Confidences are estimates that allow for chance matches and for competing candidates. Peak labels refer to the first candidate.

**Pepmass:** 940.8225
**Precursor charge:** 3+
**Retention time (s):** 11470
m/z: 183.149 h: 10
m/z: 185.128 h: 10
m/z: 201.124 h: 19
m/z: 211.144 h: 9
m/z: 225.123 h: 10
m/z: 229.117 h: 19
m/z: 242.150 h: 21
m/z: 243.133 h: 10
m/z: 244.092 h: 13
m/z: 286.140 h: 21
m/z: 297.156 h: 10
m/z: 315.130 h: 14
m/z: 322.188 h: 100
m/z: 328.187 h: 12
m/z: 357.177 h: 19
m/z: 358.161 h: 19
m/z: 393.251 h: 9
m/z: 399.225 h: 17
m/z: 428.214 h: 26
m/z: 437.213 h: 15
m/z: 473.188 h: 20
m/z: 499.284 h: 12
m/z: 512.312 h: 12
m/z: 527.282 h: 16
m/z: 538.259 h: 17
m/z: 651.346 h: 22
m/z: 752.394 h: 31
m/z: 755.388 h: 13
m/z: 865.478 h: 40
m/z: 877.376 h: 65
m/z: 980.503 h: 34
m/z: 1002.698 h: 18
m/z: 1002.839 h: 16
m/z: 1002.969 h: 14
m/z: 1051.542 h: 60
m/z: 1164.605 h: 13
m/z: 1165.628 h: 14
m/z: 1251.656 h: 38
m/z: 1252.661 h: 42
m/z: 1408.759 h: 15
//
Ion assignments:
* 322.188 = y2 +FR
* 437.213 = y3 +D
* 538.259 = y4 +T
* 651.346 = y5 +L
* 752.394 = y6 +T
* 865.478 = y7 +L
* 980.503 = y8 +D
* 1051.542 = y9 +A
* 1251.656 = y11 +SI
* 242.150 = b2 +LQ
* 357.177 = b3 +D
* 428.214 = b4 +A
* 527.282 = b5 +V
* 755.388 = b7 +ID
* 225.123 = b2-NH3
* 499.284 = a5
* 185.128 = internal-IA
* 201.124 = internal-LS
* 229.117 = internal-ID
* 243.133 = internal-LE
* 244.092 = internal-QD
* 286.140 = internal-DAV
* 315.130 = internal-QDA
* 328.187 = internal-VID
* 358.161 = internal-DLE
* 399.225 = internal-DAVI
* 473.188 = internal-DLED
* 1252.661 = y11 isotope
Leading candidate: LQDAVIDLEDLSTGVSIADLTLTDFR
Posterior probability: 99%
Mods: none | Elemental formula: C123H202N30O45 | Precursor error: +0.6 ppm | From protein: DNA-dependent ATPase, SNF2 family protein (CT0906, Q8KDY8) | Location: 870-895 | Observed mass: 2819.446 Da | Stretches of unproven order: L1-Q2, I6-D7, L8-V15, S16-I17, F25-R26

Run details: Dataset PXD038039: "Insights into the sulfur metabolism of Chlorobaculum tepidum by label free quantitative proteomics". Source organism: Chlorobaculum tepidum TLS. Recorded for this sample: material: whole cell lysate; time: 40 hours post incubation. Cleavage enzyme: trypsin. Spectra were acquired by HCD fragmentation.